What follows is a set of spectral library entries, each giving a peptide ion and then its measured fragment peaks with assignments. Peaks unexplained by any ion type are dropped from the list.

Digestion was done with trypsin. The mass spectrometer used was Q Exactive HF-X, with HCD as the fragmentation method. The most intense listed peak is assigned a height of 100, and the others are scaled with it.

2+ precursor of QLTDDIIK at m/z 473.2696
(147.115, 100) = y1
(464.267, 78) = precursor-H2O++
(704.392, 74) = y6
(130.088, 53) = y1-NH3
(555.248, 51) = b5-H2O
(129.104, 49) = y1-H2O
(260.200, 49) = y2
(603.340, 38) = y5
(668.334, 34) = b6-H2O
(488.314, 33) = y4
(332.113, 31) = internal TDD
(214.157, 27) = a2
(101.073, 25) = a1
(445.198, 22) = internal LTDD
(556.238, 18) = b5-NH3
Confidence in the match: fairly confident, 90%

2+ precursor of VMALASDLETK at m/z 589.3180
(203.124, 100) = a2
(947.516, 74) = y9
(231.119, 60) = b2
(763.393, 55) = y7
(201.126, 50) = internal DL-CO
(302.158, 43) = b3
(229.121, 36) = internal DL
(876.479, 30) = y8
(692.354, 24) = y6
(147.115, 21) = y1
(185.131, 21) = internal AL
(256.169, 21) = internal ALA
(129.104, 20) = y1-H2O
(157.136, 20) = internal AL-CO
(248.164, 20) = y2
(1078.553, 13) = y10
(490.293, 13) = y4
(930.485, 10) = y9-NH3
(130.088, 9) = y1-NH3
(104.055, 9) = imm(M)
(359.197, 8) = y3-H2O
(203.088, 8) = internal MA
Confidence in the match: confident, 99%